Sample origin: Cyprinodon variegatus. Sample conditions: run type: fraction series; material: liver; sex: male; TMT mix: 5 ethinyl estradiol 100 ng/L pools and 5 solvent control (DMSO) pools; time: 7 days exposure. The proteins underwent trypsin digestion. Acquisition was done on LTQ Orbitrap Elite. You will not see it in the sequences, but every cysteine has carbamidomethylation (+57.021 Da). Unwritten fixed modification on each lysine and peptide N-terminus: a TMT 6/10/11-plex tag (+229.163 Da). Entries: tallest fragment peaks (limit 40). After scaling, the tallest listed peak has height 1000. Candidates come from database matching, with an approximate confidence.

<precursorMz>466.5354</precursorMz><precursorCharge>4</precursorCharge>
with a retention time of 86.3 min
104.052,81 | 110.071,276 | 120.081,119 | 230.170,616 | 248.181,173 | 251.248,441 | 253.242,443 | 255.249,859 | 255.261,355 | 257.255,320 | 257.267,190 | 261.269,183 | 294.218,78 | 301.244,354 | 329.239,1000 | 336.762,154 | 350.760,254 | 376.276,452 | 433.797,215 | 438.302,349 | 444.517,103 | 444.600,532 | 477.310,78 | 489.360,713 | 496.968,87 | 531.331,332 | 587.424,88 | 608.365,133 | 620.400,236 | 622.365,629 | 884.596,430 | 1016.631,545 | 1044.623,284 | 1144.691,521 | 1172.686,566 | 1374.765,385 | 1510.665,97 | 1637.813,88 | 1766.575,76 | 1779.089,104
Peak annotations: y1 at 376.276, y2 at 489.360, y3 at 620.400, b1 at 587.424, b1^2 at 294.218, b2^2 at 350.760, b4 at 884.596, b5 at 1044.623, b6 at 1172.686, b7^2 at 622.365, b8 at 1374.765, b4-H2O^2 at 433.797, a5 at 1016.631, a6 at 1144.691, immonium M at 104.052, tag ion at 230.170
Peptide call: KLPSCQAMIK (almost certain)
Formula: C74[13C]12H150N17[15N]3O20S2
Theoretical neutral mass: 1862.1090 Da
Explained intensity: 47%
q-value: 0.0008